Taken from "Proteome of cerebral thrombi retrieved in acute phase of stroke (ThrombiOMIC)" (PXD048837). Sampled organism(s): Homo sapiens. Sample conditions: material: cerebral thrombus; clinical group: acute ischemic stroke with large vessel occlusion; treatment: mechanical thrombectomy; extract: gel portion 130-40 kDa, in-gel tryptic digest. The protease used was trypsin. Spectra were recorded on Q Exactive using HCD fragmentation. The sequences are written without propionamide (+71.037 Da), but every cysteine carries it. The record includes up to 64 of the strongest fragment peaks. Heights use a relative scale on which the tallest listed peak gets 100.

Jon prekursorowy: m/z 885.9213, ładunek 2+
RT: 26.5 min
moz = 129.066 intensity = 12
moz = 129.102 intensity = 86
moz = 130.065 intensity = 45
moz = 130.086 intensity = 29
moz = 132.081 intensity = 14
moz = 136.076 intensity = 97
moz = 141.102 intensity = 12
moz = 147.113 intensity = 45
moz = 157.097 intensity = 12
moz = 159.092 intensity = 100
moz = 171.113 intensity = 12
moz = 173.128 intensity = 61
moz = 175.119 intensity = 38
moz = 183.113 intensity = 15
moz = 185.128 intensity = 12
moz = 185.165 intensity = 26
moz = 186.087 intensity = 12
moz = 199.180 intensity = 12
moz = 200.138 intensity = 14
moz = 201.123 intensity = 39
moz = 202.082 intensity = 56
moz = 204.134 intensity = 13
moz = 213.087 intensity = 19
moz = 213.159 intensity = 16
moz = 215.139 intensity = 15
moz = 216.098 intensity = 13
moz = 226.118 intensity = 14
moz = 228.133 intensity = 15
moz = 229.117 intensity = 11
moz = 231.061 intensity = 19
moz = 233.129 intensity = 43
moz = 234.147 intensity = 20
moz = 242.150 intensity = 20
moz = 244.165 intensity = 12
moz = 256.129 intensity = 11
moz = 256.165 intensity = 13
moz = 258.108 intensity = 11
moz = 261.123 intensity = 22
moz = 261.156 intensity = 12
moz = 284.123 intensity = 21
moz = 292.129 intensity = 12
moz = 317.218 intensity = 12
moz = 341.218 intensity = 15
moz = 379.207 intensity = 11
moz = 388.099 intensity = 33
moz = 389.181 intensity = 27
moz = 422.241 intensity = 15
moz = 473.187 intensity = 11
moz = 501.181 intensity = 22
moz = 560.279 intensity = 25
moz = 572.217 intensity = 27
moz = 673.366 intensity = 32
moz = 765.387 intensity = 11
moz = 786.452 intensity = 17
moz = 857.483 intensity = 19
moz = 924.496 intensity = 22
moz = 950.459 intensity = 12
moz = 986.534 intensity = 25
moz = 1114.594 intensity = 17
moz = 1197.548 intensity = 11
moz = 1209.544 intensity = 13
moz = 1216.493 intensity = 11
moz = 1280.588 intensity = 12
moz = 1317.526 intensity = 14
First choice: VLQLTSWDEDAWASK and a sodium ion in place of a proton (+21.982 Da), position not fixed by the fragments, more likely than not, 65%; none of these, less likely, 35%
Labelled peaks: y1-H2O = 129.102, y1-NH3 = 130.086, y1 = 147.113, imm. W = 159.092, a2 = 185.165, b2 = 213.159, y2 = 234.147, b3 = 341.218, b10 = 1209.544, y10 = 1216.493, b11 = 1280.588, y11 = 1317.526